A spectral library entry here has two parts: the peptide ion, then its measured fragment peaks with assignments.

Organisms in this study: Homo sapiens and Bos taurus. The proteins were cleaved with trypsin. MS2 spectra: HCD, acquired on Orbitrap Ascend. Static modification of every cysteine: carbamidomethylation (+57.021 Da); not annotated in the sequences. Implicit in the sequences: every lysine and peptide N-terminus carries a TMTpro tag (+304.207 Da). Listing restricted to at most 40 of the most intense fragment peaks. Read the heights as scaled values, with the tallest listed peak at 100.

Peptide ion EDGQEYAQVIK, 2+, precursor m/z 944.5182
1. pk 173.150 5
2. pk 192.551 6
3. pk 230.168 16
4. pk 305.212 8 <cleaved tag>
5. pk 392.242 5
6. pk 434.257 6 <b1>
7. pk 451.316 30 <y1>
8. pk 463.278 6
9. pk 549.276 16 <b2>
10. pk 564.400 15 <y2>
11. pk 594.317 12
12. pk 663.472 10 <y3>
13. pk 734.366 7 <b4>
14. pk 791.504 7
15. pk 862.546 6
16. pk 863.385 13
17. pk 912.487 3
18. pk 912.992 12
19. pk 922.469 4
20. pk 934.999 4
21. pk 935.497 15 <p-H2O^2>
22. pk 1025.630 6 <y6>
23. pk 1026.457 11 <b6>
24. pk 1097.506 15 <b7>
25. pk 1098.543 4
26. pk 1225.564 16 <b8>
27. pk 1293.637 12
28. pk 1294.642 14
29. pk 1324.618 16 <b9>
30. pk 1339.750 10 <y9>
31. pk 1437.711 16 <b10>
32. pk 1454.756 6 <y10>
33. pk 1658.877 7
34. pk 1669.835 3
35. pk 1714.909 7
36. pk 1715.845 9
37. pk 1731.830 26
38. pk 1732.882 100
39. pk 1733.917 46
40. pk 1761.905 4
Conf.: 90%